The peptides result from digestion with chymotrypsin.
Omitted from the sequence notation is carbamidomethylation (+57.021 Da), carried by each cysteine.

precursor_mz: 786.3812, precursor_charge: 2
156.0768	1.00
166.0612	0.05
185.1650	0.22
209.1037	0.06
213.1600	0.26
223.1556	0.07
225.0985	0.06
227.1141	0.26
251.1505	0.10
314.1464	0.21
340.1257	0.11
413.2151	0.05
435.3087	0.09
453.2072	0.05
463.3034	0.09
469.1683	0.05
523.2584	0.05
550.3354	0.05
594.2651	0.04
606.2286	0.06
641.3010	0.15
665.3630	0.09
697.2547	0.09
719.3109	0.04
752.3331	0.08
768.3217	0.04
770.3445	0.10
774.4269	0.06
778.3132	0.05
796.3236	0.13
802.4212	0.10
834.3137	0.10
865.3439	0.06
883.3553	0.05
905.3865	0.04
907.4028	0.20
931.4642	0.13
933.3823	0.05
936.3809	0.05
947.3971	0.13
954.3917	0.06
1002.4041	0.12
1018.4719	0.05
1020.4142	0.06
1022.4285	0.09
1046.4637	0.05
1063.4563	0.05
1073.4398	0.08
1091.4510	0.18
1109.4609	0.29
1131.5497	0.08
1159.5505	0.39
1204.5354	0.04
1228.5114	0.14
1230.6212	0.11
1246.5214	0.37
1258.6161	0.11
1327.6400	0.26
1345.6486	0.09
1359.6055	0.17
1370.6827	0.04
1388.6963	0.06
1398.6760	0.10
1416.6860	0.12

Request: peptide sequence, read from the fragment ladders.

The precursor ion at m/z 786.3812 carries charge 2+, so its neutral mass is 1570.748 Da.

From the C-terminus, the y series, with water plus one proton (19.018) as its origin:
y1 156.0768: +137.0590 = H
y2 227.1141: +71.0373 = A
y3 314.1464: +87.0323 = S
y4 413.2151: +99.0687 = V
y 641.3010: +228.0859 = possibly M + P, or N + N (order not shown)
y 770.3445: +129.0435 = E
y 907.4028: +137.0583 = H
y 1022.4285: +115.0257 = D
y 1109.4609: +87.0324 = S
y 1246.5214: +137.0605 = H
y 1359.6055: +113.0841 = L/I
Gap between the last y ion and the whole peptide (MH+): 212.15 = possibly L/I + V (order not shown)

b series from the N-terminal end, starting value H+ (1.007):
b2 213.1600: +212.1527 = possibly L/I + V (order not shown)
b4 463.3034: +250.1434 = possibly H + L/I (order not shown)
b5 550.3354: +87.0320 = S
b6 665.3630: +115.0276 = D
b7 802.4212: +137.0582 = H
b8 931.4642: +129.0430 = E
b 1159.5505: +228.0863 = possibly M + P, or N + N (order not shown)
b 1258.6161: +99.0656 = V
b 1345.6486: +87.0325 = S
b 1416.6860: +71.0374 = A
Subtract the last b ion from the whole peptide (MH+, less water): 137.06 = H

Reading, N- to C-terminus: <212.1527>LHSDHE<228.0863>VSAH (unresolved stretches are given as masses). I and L are not distinguished.

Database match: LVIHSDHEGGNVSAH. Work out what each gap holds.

The gap of 212.1527 is LV, calculated 212.152.
The gap of 228.0863 is GGN, calculated 228.086.
Whole peptide: calculated 1570.749 Da, measured 1570.748.

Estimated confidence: 0.99
Fragment assignments: 156.08: y1, 185.17: a2, 209.10: y2-H2O, 213.16: b2, 223.16: internal IH-CO, 225.10: internal HS, 227.11: y2, 251.15: internal IH, 314.15: y3, 340.13: internal HSD, 413.22: y4, 435.31: a4, 453.21: internal IHSD, 463.30: b4, 469.17: internal SDHE, 523.26: b10 2+, 550.34: b5, 641.30: y7, 665.36: b6, 752.33: y8-H2O, 770.34: y8, 774.43: a7, 802.42: b7, 907.40: y9, 931.46: b8, 1022.43: y10, 1091.45: y11-H2O, 1109.46: y11, 1131.55: a11, 1159.55: b11, 1228.51: y12-H2O, 1230.62: a12, 1246.52: y12, 1258.62: b12, 1327.64: b13-H2O, 1345.65: b13, 1359.61: y13, 1388.70: a14, 1398.68: b14-H2O, 1416.69: b14